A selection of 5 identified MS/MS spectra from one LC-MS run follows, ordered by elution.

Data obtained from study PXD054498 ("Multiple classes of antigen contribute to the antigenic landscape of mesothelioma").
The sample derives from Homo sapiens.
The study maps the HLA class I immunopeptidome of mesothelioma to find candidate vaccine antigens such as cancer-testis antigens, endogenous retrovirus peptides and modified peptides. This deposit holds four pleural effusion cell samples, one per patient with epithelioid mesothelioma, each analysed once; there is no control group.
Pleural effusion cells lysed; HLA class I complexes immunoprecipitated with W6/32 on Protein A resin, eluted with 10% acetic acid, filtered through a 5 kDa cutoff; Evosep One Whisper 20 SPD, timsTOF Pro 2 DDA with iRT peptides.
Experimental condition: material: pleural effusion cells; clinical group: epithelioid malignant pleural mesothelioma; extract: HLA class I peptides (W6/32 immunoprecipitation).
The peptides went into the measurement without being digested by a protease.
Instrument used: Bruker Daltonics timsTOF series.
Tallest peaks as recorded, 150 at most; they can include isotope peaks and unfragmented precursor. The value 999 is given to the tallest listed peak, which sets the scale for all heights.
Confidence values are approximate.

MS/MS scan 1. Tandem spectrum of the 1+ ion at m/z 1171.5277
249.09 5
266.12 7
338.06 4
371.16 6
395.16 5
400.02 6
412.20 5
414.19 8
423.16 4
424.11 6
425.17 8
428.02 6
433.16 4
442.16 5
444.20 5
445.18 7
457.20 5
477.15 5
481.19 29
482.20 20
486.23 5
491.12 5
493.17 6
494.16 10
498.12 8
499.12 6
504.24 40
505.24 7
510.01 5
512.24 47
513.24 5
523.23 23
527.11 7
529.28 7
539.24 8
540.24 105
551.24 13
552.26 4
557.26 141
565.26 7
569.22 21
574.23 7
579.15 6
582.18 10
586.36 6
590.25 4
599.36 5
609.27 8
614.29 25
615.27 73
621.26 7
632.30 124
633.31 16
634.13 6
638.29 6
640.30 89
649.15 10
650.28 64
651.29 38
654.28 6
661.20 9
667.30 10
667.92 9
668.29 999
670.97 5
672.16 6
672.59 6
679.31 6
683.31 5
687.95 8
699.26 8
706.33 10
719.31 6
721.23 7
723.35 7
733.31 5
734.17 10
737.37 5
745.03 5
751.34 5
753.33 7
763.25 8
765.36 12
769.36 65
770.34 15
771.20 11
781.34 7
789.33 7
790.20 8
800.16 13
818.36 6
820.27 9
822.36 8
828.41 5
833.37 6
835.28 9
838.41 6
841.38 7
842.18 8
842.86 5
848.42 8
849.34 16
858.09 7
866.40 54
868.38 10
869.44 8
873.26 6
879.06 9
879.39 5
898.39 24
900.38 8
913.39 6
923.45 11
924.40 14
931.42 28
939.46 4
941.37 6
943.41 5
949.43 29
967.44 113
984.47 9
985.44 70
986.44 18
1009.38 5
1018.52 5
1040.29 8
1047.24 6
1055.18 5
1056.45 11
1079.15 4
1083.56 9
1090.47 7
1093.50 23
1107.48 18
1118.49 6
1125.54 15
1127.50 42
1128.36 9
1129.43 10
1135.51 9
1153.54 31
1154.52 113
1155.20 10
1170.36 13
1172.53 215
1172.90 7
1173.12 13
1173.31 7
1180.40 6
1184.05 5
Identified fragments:
int. HQ: 266.12
int. EHQ: 395.16
int. SEHQ: 482.20
y4-H2O: 486.23
y4: 504.24
y4 13C: 505.24
a5: 512.24
a5 13C: 513.24
b5: 540.24
y5-H2O: 614.29
y5-NH3: 615.27
y5: 632.30
y5 13C: 633.31
a6: 640.30
b6-H2O: 650.28
b6-H2O 13C: 651.29
b6: 668.29
y6-H2O: 751.34
b7: 765.36
y6: 769.36
b8: 866.40
y7: 898.39
b9-H2O: 949.43
b9: 967.44
y8: 985.44
y8 13C: 986.44
precursor-H2O: 1153.54
precursor-NH3: 1154.52
Top candidate: SVSEHQPTTW
Confidence in the match: secure
Other candidates: none found
Molecular formula: C51H74N14O18; Monoisotopic mass: 1170.5306 Da; Bonds covered: 8 of 9

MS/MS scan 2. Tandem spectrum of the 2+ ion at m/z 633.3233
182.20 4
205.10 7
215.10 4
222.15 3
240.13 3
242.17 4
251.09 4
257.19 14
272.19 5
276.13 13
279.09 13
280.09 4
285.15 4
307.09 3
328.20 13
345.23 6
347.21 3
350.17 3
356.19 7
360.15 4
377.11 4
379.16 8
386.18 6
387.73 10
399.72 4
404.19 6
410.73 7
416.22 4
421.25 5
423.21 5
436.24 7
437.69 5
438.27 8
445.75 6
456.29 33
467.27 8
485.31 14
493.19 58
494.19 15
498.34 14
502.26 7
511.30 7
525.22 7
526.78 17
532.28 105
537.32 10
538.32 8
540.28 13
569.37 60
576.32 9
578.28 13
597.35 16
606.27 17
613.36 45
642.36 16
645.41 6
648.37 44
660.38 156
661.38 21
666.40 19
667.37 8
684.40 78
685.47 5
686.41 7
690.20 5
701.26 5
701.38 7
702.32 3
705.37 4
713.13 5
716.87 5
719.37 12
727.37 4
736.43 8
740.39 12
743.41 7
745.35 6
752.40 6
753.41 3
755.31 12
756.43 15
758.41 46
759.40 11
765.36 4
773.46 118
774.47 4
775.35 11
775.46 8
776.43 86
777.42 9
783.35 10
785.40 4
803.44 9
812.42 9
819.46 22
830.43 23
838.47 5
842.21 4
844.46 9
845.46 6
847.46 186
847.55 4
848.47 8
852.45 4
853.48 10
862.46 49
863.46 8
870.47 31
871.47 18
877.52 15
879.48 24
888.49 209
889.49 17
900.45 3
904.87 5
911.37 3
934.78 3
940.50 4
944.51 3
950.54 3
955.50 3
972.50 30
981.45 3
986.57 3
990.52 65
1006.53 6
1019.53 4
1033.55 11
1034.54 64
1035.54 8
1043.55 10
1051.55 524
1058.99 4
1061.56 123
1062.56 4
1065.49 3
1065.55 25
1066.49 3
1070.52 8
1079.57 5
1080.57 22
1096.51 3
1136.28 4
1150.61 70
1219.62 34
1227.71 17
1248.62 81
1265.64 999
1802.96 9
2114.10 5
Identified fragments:
b2: 215.10
int. KK: 257.19
y2: 276.13
int. YD: 279.09
int. YD 13C: 280.09
int. KQA: 328.20
a3: 350.17
y3-H2O: 386.18
y3: 404.19
b7-NH3++: 423.21
int. KKQA: 456.29
int. DIKK: 485.31
b4: 493.19
b4 13C: 494.19
int. IKKQ: 498.34
y4: 532.28
a5: 578.28
b5: 606.27
y5: 660.38
y5 13C: 661.38
y6-NH3: 756.43
y6: 773.46
y6 13C: 774.47
b7-H2O: 844.46
b7-H2O 13C: 845.46
b7: 862.46
b7 13C: 863.46
y7-H2O: 870.47
y7-H2O 13C: 871.47
y7: 888.49
y7 13C: 889.49
b8-H2O: 972.50
b8: 990.52
a9: 1033.55
b9-H2O: 1043.55
y8: 1051.55
b9: 1061.56
b9 13C: 1062.56
y9: 1150.61
precursor: 1265.64
Top candidate: DVYDIKKQAW
Confidence in the match: secure
Other candidates: none found
Molecular formula: C59H88N14O17; Monoisotopic mass: 1264.6452 Da; Bonds covered: 9 of 9; Species: Homo sapiens

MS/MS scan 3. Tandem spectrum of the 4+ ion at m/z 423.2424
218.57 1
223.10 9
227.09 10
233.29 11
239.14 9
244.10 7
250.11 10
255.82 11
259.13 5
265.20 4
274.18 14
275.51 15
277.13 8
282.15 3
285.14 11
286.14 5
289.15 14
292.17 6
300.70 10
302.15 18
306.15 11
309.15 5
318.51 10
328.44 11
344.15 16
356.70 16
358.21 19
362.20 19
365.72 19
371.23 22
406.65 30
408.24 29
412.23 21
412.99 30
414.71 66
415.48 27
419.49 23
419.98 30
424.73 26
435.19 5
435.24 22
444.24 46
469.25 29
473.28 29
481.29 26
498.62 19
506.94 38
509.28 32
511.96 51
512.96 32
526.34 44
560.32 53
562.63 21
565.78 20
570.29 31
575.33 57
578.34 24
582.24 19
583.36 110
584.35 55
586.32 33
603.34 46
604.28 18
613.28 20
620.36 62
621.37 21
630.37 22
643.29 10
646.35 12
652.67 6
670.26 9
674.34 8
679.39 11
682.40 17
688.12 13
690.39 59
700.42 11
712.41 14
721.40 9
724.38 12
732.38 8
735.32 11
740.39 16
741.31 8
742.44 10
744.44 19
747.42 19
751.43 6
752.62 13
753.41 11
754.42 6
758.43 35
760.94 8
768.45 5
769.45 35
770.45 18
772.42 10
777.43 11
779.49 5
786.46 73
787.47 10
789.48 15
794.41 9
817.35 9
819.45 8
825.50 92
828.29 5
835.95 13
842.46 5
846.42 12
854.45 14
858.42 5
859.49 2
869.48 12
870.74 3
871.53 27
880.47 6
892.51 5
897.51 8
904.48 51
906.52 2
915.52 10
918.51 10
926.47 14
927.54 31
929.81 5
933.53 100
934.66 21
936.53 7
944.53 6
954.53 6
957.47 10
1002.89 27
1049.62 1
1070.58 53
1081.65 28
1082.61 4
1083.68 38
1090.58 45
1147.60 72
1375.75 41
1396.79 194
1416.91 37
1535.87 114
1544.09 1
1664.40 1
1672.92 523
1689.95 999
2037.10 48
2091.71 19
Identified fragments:
y2: 274.18
b2-NH3: 277.13
y5++: 300.70
b7-NH3++: 444.24
y4-NH3: 526.34
b9-NH3++: 565.78
y5-NH3: 583.36
b5-NH3: 603.34
b5: 620.36
b5 13C: 621.37
y11-NH3++: 690.39
b6-NH3: 740.39
b12++: 758.43
y12-NH3++: 768.45
y6-NH3: 769.45
y6-NH3 13C: 770.45
y6: 786.46
y6 13C: 787.47
b7: 904.48
y7: 933.53
y8: 1070.58
b8: 1090.58
b9: 1147.60
y11: 1396.79
y12-NH3: 1535.87
precursor: 1689.95
Top candidate: HRGLRHFWGLRVR
Confidence in the match: secure
Other candidates: none found
Molecular formula: C77H120N30O14; Monoisotopic mass: 1688.9600 Da; Bonds covered: 8 of 12; Species: Homo sapiens

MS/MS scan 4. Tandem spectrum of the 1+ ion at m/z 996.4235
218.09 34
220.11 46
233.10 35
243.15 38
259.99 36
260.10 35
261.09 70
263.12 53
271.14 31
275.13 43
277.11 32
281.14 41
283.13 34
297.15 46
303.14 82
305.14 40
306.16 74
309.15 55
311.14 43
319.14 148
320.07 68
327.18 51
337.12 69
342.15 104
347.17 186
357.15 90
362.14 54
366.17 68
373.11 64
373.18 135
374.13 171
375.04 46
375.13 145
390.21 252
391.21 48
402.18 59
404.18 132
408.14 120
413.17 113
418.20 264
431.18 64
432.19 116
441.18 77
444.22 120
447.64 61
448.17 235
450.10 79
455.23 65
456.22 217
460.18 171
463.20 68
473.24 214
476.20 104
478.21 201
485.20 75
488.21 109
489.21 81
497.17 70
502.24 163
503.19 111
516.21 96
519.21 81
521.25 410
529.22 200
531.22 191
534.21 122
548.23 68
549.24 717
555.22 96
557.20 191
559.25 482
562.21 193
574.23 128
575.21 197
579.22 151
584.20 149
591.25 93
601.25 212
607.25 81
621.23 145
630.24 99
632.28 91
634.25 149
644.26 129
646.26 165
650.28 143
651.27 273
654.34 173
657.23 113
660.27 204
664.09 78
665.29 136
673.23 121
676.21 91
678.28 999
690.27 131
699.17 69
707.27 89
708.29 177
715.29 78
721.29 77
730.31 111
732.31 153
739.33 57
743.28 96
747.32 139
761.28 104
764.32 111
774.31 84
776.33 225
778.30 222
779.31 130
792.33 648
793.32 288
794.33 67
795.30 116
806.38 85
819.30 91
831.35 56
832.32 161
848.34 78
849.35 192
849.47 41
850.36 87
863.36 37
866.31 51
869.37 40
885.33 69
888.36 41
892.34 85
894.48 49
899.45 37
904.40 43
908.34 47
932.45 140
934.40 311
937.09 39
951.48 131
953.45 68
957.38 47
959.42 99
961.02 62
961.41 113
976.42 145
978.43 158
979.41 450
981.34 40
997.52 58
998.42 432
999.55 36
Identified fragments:
int. GAM: 260.10
int. AAGA: 271.14
y2: 319.14
b4: 347.17
int. MEN: 375.13
a5: 390.21
a5 13C: 391.21
b5: 418.20
y3: 448.17
a6: 521.25
b6-H2O: 531.22
b6: 549.24
y4: 579.22
a7: 650.28
b7-H2O: 660.27
b7: 678.28
y6-NH3: 690.27
y6: 707.27
y7-NH3: 761.28
a8: 764.32
b8-H2O: 774.31
y7: 778.30
y7 13C: 779.31
b8: 792.33
y8-H2O: 831.35
y8-NH3: 832.32
y8: 849.35
y8 13C: 850.36
precursor-H2O: 978.43
precursor-NH3: 979.41
Top candidate: FAAGAMENW
Confidence in the match: secure
Other candidates: none found
Molecular formula: C45H61N11O13S; Monoisotopic mass: 995.4171 Da; Bonds covered: 8 of 8

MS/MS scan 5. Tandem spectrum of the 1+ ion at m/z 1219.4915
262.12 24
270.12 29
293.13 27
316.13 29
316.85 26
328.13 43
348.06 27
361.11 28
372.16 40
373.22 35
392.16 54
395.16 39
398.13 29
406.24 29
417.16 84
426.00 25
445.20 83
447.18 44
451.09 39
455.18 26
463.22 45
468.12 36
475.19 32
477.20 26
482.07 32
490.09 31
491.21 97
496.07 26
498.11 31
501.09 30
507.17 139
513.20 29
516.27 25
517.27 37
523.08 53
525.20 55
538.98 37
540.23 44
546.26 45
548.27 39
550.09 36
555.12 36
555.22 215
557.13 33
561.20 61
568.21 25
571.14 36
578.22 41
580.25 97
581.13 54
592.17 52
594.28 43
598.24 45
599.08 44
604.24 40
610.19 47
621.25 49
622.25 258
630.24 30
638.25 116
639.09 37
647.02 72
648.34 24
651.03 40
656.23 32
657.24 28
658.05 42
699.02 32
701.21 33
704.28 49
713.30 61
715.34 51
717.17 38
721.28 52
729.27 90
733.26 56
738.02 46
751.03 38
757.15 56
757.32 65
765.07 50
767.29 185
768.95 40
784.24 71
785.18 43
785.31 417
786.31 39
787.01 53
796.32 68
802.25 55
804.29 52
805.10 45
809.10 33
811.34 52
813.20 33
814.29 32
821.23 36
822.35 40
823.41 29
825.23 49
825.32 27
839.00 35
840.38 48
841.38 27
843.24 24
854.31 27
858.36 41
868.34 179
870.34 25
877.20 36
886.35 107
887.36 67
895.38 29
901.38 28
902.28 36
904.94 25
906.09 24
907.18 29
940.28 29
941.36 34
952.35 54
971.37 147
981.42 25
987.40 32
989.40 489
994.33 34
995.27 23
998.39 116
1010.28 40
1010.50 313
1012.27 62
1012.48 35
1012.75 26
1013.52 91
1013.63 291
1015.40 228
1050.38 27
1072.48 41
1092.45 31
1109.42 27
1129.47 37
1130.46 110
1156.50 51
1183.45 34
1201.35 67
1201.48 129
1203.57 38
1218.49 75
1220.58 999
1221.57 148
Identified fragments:
y2-H2O: 316.13
int. PYM: 392.16
a4: 463.22
b4: 491.21
int. MYTE: 525.20
int. PYMY: 555.22
y4: 598.24
b5-H2O: 604.24
b5: 622.25
y5: 729.27
a6: 757.32
b6-H2O: 767.29
b6: 785.31
b6 13C: 786.31
a7: 858.36
b7-H2O: 868.34
b7: 886.35
b7 13C: 887.36
y7-H2O: 971.37
a8: 987.40
y7: 989.40
b8: 1015.40
precursor-H2O: 1201.48
Top candidate: ETPYMYTEW
Confidence in the match: secure
Other candidates: none found
Molecular formula: C57H74N10O18S; Monoisotopic mass: 1218.4903 Da; Bonds covered: 6 of 8; Species: Homo sapiens